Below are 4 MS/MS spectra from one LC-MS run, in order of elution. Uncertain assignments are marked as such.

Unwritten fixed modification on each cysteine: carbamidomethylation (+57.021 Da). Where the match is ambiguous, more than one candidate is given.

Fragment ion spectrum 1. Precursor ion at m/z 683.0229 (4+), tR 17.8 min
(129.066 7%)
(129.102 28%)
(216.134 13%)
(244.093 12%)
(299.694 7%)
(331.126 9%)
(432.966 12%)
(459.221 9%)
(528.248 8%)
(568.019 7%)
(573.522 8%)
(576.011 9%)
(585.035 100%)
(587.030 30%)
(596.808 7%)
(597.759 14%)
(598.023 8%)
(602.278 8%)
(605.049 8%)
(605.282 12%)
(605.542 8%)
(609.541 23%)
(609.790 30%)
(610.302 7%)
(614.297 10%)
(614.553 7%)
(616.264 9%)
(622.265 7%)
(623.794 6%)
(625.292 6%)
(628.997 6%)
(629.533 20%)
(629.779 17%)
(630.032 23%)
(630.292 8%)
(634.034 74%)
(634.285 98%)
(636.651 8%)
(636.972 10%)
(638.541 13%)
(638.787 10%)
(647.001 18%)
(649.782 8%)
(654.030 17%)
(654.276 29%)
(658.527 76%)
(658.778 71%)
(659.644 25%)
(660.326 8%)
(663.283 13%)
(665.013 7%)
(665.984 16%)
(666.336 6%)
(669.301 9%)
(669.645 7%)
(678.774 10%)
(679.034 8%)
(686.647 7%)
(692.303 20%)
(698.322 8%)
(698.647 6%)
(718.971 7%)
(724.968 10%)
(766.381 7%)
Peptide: unassigned
Neutral mass: 2728.062 Da

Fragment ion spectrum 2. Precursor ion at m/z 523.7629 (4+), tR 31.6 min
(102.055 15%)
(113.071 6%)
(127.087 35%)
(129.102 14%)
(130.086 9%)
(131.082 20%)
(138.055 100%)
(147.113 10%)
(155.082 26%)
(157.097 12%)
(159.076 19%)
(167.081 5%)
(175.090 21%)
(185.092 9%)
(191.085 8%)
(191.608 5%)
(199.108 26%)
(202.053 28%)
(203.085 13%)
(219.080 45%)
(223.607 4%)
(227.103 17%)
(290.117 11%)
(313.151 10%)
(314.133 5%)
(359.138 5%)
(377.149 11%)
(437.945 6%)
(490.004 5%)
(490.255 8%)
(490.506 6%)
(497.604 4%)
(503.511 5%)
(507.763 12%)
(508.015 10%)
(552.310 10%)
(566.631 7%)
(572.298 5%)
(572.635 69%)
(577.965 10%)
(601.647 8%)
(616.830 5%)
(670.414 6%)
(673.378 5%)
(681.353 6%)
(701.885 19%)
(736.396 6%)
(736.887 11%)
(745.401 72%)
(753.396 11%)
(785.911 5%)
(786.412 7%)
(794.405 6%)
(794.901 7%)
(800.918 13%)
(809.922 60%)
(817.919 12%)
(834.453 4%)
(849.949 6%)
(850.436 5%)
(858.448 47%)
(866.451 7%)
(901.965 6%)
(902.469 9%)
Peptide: AM[+15.9949]ASPESGLEVRDRMWLK - 99%
PTMs: oxidation on M2; Precursor error: -0.8 ppm; Neutral mass: 2091.022 Da
Ion assignments:
m/z 102.055: immonium E
m/z 129.102: y1-H2O
m/z 130.086: y1-NH3
m/z 131.082: int. AS-CO
m/z 147.113: y1
m/z 155.082: b2-CH4SO
m/z 157.097: int. SP-CO
m/z 159.076: int. AS
m/z 167.081: int. SP-H2O
m/z 185.092: int. SP
m/z 191.085: a2
m/z 199.108: int. PE-CO
m/z 219.080: b2
m/z 227.103: int. PE
m/z 290.117: b3
m/z 313.151: b4-CH4SO
m/z 314.133: int. SPE
m/z 359.138: b4-H2O
m/z 377.149: b4
m/z 507.763: precursor-CH4SO⁴⁺
m/z 508.015: precursor-CH4SO⁴⁺+i
m/z 552.310: y8²⁺
m/z 572.635: y14³⁺
m/z 601.647: y15³⁺
m/z 616.830: y9²⁺
m/z 673.378: y10²⁺
m/z 701.885: y11²⁺
m/z 736.396: y12-H2O²⁺
m/z 736.887: y12-NH3²⁺
m/z 745.401: y12²⁺
m/z 800.918: y13-H2O²⁺
m/z 809.922: y13²⁺
m/z 858.448: y14²⁺
m/z 901.965: y15²⁺
m/z 902.469: y15²⁺+i

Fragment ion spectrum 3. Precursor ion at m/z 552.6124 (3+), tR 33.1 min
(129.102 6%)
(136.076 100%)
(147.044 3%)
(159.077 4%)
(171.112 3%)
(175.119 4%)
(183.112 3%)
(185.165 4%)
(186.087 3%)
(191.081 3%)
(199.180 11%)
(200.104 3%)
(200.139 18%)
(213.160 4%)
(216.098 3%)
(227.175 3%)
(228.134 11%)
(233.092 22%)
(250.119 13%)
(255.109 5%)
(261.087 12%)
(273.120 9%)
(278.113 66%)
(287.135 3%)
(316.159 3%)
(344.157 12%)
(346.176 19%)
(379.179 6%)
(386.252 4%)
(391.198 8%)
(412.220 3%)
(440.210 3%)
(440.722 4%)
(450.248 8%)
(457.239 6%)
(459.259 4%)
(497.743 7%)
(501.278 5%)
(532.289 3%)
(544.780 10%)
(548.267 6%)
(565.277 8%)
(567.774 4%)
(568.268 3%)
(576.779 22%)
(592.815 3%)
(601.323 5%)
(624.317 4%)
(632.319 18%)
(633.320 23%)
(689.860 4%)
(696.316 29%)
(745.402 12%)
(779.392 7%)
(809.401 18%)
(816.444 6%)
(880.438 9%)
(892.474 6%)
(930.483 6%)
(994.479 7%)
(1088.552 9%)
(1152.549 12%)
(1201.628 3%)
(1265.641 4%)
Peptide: YNILGTNAIMDKM[+15.9949]R - 99%
PTMs: oxidation on M13; Precursor error: -1.0 ppm; Neutral mass: 1654.815 Da
Ion assignments:
m/z 136.076: immonium Y
m/z 159.077: int. GT
m/z 171.112: int. LG
m/z 175.119: y1
m/z 186.087: int. NA
m/z 199.180: int. IL-CO
m/z 200.139: int. NI-CO
m/z 216.098: int. TN
m/z 227.175: int. IL
m/z 228.134: int. NI
m/z 250.119: a2
m/z 255.109: int. GTN-H2O
m/z 261.087: b2-NH3
m/z 273.120: int. GTN
m/z 278.113: b2
m/z 287.135: int. TNA
m/z 344.157: int. GTNA
m/z 386.252: y3-CH4SO
m/z 391.198: b3
m/z 440.722: y7²⁺
m/z 450.248: y3
m/z 497.743: y8²⁺
m/z 501.278: y4-CH4SO
m/z 544.780: y10-CH4SO²⁺
m/z 548.267: y9²⁺
m/z 565.277: y4
m/z 567.774: y10-H2O²⁺
m/z 568.268: y10-NH3²⁺
m/z 576.779: y10²⁺
m/z 601.323: y11-CH4SO²⁺
m/z 624.317: y11-H2O²⁺
m/z 632.319: y5-CH4SO
m/z 633.320: y11²⁺
m/z 689.860: y12²⁺
m/z 696.316: y5
m/z 745.402: y6-CH4SO
m/z 809.401: y6
m/z 816.444: y7-CH4SO
m/z 880.438: y7
m/z 930.483: y8-CH4SO
m/z 994.479: y8
m/z 1088.552: y10-CH4SO
m/z 1152.549: y10
m/z 1201.628: y11-CH4SO
m/z 1265.641: y11

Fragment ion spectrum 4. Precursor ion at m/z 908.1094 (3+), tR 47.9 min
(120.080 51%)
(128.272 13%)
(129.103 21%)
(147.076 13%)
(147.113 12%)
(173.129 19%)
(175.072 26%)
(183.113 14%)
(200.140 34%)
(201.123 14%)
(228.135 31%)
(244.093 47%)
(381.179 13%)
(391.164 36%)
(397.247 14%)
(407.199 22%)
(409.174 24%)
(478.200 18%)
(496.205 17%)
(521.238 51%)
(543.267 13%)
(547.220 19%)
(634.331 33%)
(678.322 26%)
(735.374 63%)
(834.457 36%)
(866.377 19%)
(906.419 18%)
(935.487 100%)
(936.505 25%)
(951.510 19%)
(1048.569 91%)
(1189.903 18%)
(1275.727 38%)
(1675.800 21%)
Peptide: SSSFSSITDSTM[+15.9949]SLNIITVTLNMEK - 90%
PTMs: oxidation on M12; Precursor error: -0.9 ppm; Neutral mass: 2721.306 Da
Ion assignments:
m/z 120.080: immonium F
m/z 129.103: y1-H2O
m/z 147.076: a2
m/z 147.113: y1
m/z 173.129: int. SI-CO
m/z 175.072: b2
m/z 183.113: int. SI-H2O
m/z 200.140: int. LN-CO
m/z 201.123: int. SI
m/z 228.135: int. LN
m/z 244.093: b3-H2O
m/z 381.179: a4
m/z 391.164: b4-H2O
m/z 407.199: y3
m/z 409.174: b4
m/z 478.200: b5-H2O
m/z 496.205: b5
m/z 521.238: y4
m/z 634.331: y5
m/z 678.322: b7-H2O
m/z 735.374: y6
m/z 935.487: y8
m/z 1048.569: y9

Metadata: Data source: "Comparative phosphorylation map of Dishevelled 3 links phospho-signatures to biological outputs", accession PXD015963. Material from Homo sapiens was analysed. Sample conditions: strain: HEK293T; material: cells, anti-FLAG immunoprecipitate (DVL3 gel band); genotype: FLAG-DVL3 overexpression; treatment: control (empty vector pcDNA3); extract: unenriched digest. Enzyme used for proteolysis: trypsin. MS2 spectra: HCD, acquired on LTQ Orbitrap Elite.